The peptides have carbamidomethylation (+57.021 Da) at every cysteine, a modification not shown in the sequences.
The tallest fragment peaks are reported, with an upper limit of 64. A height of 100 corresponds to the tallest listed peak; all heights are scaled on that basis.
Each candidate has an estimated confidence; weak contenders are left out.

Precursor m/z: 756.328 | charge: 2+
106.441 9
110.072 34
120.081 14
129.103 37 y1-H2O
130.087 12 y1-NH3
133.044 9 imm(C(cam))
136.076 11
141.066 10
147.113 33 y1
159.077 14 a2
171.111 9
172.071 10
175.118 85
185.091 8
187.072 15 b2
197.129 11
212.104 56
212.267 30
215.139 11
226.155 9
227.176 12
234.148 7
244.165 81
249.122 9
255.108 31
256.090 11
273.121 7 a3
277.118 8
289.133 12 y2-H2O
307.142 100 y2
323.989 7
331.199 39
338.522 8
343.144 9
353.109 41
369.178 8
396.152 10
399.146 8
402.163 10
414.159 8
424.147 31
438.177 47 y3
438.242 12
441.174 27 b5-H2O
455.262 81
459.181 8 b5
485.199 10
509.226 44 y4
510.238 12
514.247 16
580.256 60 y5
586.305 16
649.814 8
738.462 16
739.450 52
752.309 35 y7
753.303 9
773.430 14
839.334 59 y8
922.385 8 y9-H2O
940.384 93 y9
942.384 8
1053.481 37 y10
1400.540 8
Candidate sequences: {"ADNGTITSGDAAMCK": 0.99}
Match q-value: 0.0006 | Order not fixed by the main ion series: A1-D2, N3-T5, G9-D10

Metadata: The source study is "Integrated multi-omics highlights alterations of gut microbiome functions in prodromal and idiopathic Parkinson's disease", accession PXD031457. Sample conditions: organism: human gut metagenome; material: feces. Digestion: trypsin. Source instrument: Q Exactive HF.